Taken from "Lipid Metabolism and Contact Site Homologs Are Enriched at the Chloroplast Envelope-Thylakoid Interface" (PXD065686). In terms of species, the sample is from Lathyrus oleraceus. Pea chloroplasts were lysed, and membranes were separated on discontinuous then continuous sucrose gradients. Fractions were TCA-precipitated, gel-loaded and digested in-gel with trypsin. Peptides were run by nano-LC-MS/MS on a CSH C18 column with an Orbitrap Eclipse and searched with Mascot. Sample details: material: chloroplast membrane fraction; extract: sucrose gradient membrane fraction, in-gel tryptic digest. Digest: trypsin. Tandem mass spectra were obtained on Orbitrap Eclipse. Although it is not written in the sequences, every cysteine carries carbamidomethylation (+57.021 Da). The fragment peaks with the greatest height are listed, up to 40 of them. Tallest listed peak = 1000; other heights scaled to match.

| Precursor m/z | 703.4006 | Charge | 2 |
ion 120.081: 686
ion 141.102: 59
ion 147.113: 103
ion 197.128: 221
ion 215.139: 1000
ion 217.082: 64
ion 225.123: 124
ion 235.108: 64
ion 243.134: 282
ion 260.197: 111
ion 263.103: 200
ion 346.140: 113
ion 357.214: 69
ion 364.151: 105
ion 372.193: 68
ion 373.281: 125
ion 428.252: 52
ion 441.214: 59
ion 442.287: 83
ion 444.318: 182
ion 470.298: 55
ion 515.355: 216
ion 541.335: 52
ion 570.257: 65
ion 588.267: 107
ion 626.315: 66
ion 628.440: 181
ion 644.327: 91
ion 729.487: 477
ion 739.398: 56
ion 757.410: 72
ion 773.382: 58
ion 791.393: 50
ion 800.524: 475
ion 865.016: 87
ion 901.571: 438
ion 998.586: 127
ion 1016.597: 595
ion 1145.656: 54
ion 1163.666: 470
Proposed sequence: ELFDTATLAALLK
ID confidence: firm
Mods: none
Calculated monoisotopic mass: 1404.7864 Da
Precursor mass error: +0.2 ppm
Matched intensity: 86%
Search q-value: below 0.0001
Residues the ladder does not order: E1-L2
Annotated peaks: immonium F (120.081), y1 (147.113), a2 (215.139), int(DT) (217.082), b2-H2O (225.123), int(FD-CO) (235.108), b2 (243.134), y2 (260.197), int(FD) (263.103), int(FDT-H2O) (346.140), int(ATLA) (357.214), int(FDT) (364.151), b3-H2O (372.193), y3 (373.281), y9-H2O++ (442.287), y4 (444.318), y5 (515.355), b5-H2O (588.267), y6 (628.440), y7 (729.487), y8 (800.524), y9 (901.571), y10-H2O (998.586), y10 (1016.597), y11-H2O (1145.656), y11 (1163.666)